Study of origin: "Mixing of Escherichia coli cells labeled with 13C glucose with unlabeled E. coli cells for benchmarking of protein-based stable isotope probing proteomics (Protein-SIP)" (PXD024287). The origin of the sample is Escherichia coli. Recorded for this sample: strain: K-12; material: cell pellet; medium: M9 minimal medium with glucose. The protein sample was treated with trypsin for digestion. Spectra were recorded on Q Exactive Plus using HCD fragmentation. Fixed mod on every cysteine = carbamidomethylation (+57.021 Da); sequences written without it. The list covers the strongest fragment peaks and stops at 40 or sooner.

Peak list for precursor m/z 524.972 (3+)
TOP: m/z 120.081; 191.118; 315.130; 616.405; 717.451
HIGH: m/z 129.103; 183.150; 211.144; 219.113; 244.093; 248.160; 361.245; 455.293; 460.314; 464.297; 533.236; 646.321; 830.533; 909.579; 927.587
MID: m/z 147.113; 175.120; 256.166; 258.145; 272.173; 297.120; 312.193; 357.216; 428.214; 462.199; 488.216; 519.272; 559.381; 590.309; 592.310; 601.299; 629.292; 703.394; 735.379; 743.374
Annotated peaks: 120.081 immonium F, 129.103 y1-H2O, 147.113 y1, 183.150 int(LP-CO), 191.118 a2, 211.144 int(LP), 219.113 b2, 244.093 int(NE), 248.160 y2, 256.166 int(GVV), 258.145 int(TGV), 297.120 int(NEA-H2O), 312.193 int(PLT), 315.130 int(NEA), 357.216 int(TGVV), 361.245 y3, 428.214 int(NEAL), 455.293 y9-H2O²⁺, 460.314 y4, 462.199 b4, 464.297 y9²⁺, 533.236 b5, 559.381 y5, 616.405 y6, 629.292 b6-NH3, 646.321 b6, 717.451 y7, 743.374 b7, 830.533 y8, 909.579 y9-H2O, 927.587 y9
Rank 1: AFNEALPLTGVVLTK
Assignment confidence: 99%
Formula: C73H121N17O21 | Monoisotopic mass: 1571.8923 Da | Intensity explained: 89% | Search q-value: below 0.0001 | Protein's organism: Escherichia coli | Neutral mass: 1571.894 Da